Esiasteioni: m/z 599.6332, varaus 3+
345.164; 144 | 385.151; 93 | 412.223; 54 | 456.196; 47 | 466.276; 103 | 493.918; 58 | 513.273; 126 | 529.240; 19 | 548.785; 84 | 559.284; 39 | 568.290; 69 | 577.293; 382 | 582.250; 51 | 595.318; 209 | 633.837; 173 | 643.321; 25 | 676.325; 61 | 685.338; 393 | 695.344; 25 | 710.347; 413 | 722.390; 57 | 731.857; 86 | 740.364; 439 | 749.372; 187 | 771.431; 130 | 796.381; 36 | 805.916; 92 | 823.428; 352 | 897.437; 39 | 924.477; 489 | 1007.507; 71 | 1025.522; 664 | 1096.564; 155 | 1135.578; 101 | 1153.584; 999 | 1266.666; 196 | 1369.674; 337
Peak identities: 412.223 (y6(2+)); 466.276 (y3); 548.785 (y9(2+)); 568.290 (y10-18(2+)); 577.293 (y10(2+)); 595.318 (y4); 633.837 (y11(2+)); 685.338 (y12(2+)); 710.347 (y5); 740.364 (y13-18(2+)); 749.372 (y13(2+)); 805.916 (y14(2+)); 823.428 (y6); 924.477 (y7); 1007.507 (y8-18); 1025.522 (y8); 1096.564 (y9); 1135.578 (y10-18); 1153.584 (y10); 1266.666 (y11); 1369.674 (y12)
Interpretation: GELQCIGATTLDEYRK
How sure: low
Other contenders: GELQCIGATTIDEYRK [low]
Leucine and isoleucine cannot be told apart here.
Observed mass: 1795.878 Da

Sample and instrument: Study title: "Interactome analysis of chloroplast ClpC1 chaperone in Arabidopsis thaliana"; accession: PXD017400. The sample material stems from Arabidopsis thaliana. Conditions of this sample: material: rosette leaf, StrepTactin affinity eluate. The digesting enzyme was trypsin. Data were collected on Q Exactive.